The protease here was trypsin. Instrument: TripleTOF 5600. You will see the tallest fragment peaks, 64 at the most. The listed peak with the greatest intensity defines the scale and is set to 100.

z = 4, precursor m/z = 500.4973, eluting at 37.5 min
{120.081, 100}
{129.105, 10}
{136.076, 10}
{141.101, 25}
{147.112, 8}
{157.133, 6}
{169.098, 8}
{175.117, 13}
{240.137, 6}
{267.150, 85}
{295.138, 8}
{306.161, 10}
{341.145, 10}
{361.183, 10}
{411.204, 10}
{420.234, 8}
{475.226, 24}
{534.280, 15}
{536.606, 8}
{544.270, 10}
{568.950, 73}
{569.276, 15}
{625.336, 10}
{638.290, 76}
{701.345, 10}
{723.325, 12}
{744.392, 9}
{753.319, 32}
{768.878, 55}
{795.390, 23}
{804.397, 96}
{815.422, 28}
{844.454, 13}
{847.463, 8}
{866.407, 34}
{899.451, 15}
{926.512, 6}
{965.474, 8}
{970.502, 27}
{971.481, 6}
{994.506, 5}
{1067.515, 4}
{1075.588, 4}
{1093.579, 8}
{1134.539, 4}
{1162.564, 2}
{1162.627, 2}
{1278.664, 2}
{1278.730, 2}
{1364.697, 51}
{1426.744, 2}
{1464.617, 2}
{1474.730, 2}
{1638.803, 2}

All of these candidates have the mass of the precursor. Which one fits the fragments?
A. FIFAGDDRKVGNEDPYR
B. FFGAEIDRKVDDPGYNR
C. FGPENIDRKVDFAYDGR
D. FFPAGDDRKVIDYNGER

Candidate D.

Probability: 99%
Annotation: 120.081 imm. F; 136.076 imm. Y; 141.101 int PA-28; 169.098 int PA; 175.117 y1; 267.150 a2; 295.138 b2; 341.145 int PAGD; 361.183 y3; 475.226 y4; 536.606 y14^3; 568.950 y15^3; 625.336 y10^2; 638.290 y5; 753.319 y6; 768.878 y13^2; 795.390 y14-18^2; 804.397 y14^2; 866.407 y7; 965.474 y8; 1093.579 y9; 1364.697 y11; 1638.803 b14